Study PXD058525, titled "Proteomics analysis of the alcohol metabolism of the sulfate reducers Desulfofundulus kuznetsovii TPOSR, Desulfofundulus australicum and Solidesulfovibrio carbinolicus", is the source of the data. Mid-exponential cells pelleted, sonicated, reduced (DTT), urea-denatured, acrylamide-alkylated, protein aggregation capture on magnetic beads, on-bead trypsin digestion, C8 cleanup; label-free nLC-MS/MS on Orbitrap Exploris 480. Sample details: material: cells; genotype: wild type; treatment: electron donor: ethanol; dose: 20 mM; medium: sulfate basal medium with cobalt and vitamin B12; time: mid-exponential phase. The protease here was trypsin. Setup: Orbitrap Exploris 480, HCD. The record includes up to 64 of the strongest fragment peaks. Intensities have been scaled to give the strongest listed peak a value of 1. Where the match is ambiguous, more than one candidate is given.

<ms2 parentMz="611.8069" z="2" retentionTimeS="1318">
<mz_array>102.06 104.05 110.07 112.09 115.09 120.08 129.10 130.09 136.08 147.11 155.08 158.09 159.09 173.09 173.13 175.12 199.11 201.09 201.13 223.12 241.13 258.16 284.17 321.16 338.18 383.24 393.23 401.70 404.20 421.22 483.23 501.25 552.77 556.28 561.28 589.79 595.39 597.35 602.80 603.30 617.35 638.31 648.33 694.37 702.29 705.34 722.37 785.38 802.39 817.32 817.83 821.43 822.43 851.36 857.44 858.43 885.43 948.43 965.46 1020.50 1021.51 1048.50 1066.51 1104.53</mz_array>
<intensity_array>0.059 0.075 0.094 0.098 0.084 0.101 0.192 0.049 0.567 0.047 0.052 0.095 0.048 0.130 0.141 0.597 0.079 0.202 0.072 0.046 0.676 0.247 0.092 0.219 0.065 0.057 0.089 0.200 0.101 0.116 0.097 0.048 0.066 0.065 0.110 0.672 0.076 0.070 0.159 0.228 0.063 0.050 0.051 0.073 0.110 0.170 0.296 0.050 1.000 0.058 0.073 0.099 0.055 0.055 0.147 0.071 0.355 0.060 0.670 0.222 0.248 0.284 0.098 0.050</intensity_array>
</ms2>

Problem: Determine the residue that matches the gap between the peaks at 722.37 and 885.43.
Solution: The two peaks differ by 163.06; this matches tyrosine (Y), residue mass 163.06.

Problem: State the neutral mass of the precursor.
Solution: That works out to 1221.599 Da: (m/z − 1.00728) × 2.

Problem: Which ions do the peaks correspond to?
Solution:
immonium R-NH3: 112.09
immonium F: 120.08
immonium Y: 136.08
int PG: 155.08
y1-NH3: 158.09
y1: 175.12
b2-NH3: 241.13
b2: 258.16
y2-NH3: 321.16
y2: 338.18
a3: 393.23
y6^2+: 401.70
b3-NH3: 404.20
b3: 421.22
y7^2+: 483.23
y3: 501.25
y8-NH3^2+: 552.77
y8^2+: 561.28
parent-H2O^2+: 602.80
parent-H2O^2+ iso1: 603.30
a6: 694.37
y5: 705.34
b6: 722.37
y6: 802.39
a7: 857.44
b7: 885.43
y7-NH3: 948.43
y7: 965.46
a8: 1020.50
a8 iso1: 1021.51
b8: 1048.50
y8-NH3: 1104.53

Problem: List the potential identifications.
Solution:
#1 TRYPGFYYR (confidence 99%)

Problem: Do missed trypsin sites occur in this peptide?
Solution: 1 left uncut: after R2.

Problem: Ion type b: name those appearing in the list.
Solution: b2, b3, b6, b7 and b8.